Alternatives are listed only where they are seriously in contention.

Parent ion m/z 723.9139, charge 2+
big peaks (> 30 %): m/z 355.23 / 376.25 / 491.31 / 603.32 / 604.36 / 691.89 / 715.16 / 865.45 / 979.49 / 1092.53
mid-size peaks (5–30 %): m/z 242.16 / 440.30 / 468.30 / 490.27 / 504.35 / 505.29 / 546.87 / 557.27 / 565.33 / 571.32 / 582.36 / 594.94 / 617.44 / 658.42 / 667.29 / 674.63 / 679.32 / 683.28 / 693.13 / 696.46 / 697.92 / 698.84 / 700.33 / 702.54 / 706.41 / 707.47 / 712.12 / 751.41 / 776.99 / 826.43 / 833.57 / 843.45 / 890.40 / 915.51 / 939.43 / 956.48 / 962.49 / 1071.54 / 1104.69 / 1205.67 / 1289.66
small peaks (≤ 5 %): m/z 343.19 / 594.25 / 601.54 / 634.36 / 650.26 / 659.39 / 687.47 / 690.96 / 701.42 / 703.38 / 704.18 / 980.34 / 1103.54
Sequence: IQLINNM(ox)LDK(tmt)
Confidence in the match: almost certain, 99%
Explained intensity: 64% | Cleavages seen: 9 of 9 | Observed mass: 1445.813 Da
Explained peaks: b2 (242.16); b3 (355.23); y1 (376.25); a4 (440.30); b4 (468.30); y6^2 (490.27); y2 (491.31); y7^2 (546.87); b5-NH3 (565.33); b5 (582.36); y8^2 (603.32); y9^2 (667.29); b6-NH3 (679.32); b6 (696.46); prec-H2O^2 (715.16); y4 (751.41); b7-NH3 (826.43); b7 (843.45); y5 (865.45); b8-NH3 (939.43); b8 (956.48); y6-NH3 (962.49); y6 (979.49); y6 13C (980.34); b9 (1071.54); y7 (1092.53); y8 (1205.67)

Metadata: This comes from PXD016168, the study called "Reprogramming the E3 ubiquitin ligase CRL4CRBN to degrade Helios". The sample material stems from Homo sapiens. Recorded for this sample: run type: fraction series; strain: Jurkat; material: cells; health: T-cell acute lymphoblastic leukemia cell line; time: 4 hours; tmt channels: vehicle (DMSO) x3, ALV1 1 µM, ALV2 1 µM; fraction: 1. Proteins were digested with trypsin. Acquired on Orbitrap Fusion Lumos with CID. Expect fragment mass errors of up to 0.5 m/z.